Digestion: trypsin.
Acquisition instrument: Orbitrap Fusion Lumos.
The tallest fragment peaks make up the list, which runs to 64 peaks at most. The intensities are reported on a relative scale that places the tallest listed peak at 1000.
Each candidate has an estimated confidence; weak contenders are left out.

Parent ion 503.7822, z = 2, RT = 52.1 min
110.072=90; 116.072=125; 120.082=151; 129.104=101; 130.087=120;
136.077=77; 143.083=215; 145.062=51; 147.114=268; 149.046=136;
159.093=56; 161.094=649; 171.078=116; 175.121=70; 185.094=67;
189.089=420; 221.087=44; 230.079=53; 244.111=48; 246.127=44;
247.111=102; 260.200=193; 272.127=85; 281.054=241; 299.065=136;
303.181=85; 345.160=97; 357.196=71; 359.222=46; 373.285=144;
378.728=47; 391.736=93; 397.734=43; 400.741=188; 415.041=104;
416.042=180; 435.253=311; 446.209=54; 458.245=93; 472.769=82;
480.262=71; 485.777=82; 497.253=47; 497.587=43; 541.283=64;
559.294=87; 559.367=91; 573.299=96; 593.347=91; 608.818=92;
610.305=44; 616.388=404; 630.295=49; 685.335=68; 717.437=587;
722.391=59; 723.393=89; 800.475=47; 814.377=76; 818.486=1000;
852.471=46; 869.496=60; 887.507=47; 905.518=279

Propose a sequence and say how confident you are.
1. TSKPDAFIK: fairly high

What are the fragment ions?
m/z 120.082: immonium F
m/z 129.104: y1-H2O
m/z 130.087: y1-NH3
m/z 147.114: y1
m/z 161.094: a2
m/z 171.078: b2-H2O
m/z 189.089: b2
m/z 260.200: y2
m/z 400.741: y7-H2O²⁺
m/z 800.475: y7-H2O
m/z 818.486: y7
m/z 887.507: y8-H2O
m/z 905.518: y8

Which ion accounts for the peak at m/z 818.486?
m/z: 818.486 | Ion: y7 | Description: the last 7 residues (KPDAFIK), charge 1+

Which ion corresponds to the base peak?
The peak at m/z 818.486 is assigned to y7, which represents the last 7 residues (KPDAFIK), charge 1+.

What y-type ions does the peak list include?
y1, y2, y7 and y8.